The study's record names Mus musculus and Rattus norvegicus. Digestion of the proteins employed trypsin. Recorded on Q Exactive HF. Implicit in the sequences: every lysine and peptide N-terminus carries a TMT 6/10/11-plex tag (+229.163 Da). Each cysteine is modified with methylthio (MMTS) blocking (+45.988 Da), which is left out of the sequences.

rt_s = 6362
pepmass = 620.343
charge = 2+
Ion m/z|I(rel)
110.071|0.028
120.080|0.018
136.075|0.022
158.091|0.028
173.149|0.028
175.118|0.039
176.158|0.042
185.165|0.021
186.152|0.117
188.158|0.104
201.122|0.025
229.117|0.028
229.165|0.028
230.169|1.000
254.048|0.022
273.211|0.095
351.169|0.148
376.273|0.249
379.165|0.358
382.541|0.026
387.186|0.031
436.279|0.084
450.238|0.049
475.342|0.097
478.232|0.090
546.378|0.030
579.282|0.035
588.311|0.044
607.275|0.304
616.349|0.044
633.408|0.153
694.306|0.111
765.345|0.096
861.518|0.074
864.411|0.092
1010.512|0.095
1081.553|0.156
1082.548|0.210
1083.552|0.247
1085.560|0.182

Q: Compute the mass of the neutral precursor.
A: The value is 1238.671 Da, the product of (m/z − 1.00728) and 2.

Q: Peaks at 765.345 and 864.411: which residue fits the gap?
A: The gap equals 99.066 and corresponds to valine (V), which has a residue mass of 99.068.

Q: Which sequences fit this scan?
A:
1) CVESAVK 0.99

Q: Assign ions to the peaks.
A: int VE-CO = 201.122 | int VE = 229.117 | whole tag = 230.169 | a1 = 351.169 | y1 = 376.273 | b1 = 379.165 | int VESA = 387.186 | a2 = 450.238 | y2 = 475.342 | b2 = 478.232 | y3 = 546.378 | a3 = 579.282 | b3 = 607.275 | y4 = 633.408 | b4 = 694.306 | b5 = 765.345 | y6 = 861.518 | b6 = 864.411